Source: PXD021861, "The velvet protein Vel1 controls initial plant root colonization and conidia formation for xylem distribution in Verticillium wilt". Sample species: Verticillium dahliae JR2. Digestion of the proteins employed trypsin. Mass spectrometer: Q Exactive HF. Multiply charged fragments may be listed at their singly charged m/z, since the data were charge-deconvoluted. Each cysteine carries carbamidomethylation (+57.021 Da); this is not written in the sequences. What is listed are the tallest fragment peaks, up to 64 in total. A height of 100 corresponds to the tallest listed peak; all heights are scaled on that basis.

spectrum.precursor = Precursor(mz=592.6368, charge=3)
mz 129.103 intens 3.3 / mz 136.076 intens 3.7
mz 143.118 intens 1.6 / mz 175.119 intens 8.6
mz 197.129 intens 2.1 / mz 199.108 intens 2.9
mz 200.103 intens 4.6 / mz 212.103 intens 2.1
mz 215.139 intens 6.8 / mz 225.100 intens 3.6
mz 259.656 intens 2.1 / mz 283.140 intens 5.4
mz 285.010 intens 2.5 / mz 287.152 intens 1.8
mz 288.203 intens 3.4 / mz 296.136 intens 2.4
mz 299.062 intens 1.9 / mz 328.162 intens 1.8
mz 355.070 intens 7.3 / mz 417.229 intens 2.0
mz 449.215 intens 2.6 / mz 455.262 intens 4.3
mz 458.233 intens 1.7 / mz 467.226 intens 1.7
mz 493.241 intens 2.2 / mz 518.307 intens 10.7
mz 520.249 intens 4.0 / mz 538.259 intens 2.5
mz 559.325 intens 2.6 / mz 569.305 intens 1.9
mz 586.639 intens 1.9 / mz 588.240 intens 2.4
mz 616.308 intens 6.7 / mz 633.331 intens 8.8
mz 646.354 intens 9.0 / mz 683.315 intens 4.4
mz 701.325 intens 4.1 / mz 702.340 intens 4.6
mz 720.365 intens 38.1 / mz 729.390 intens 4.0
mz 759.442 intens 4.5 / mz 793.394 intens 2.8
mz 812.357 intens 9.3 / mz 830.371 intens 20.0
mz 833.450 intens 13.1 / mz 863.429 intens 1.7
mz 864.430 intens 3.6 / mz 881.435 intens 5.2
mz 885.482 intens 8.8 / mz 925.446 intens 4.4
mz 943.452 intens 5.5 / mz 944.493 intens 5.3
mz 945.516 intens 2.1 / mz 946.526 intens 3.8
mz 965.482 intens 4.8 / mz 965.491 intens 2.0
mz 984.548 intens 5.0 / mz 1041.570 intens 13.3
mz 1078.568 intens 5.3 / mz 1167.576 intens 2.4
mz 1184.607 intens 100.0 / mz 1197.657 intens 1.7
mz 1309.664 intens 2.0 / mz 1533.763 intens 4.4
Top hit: EISHAYEILSDSQKR
Chance of being right: 99%
Mods: none | Molecular formula: C76H122N22O27 | Theoretical neutral mass: 1774.8850 Da | Precursor mass error: +2.0 ppm | Explained intensity: 42% | Bond coverage: 10 of 14 | Protein's organism: Verticillium dahliae | Neutral mass: 1774.889 Da | Residues the ladder does not order: E1-I2, S3-H4, S12-K14
Annotated peaks:
y1	175.119
y4	518.307
y4^2+	259.656
y5	633.331
y6	720.365
y7	833.450
y7^2+	417.229
y8	946.526
y11	1309.664
y13	1533.763
b4	467.226
b5	538.259
b6	701.325
b7	830.371
b8	943.452
y5-NH3	616.308
b4-H2O	449.215
b5-H2O	520.249
b6-H2O	683.315
b7-H2O	812.357
b8-H2O	925.446
a2	215.139
precursor-H2O^3+	586.639
internal-SH	225.100
internal-SHA	296.136
imm Y	136.076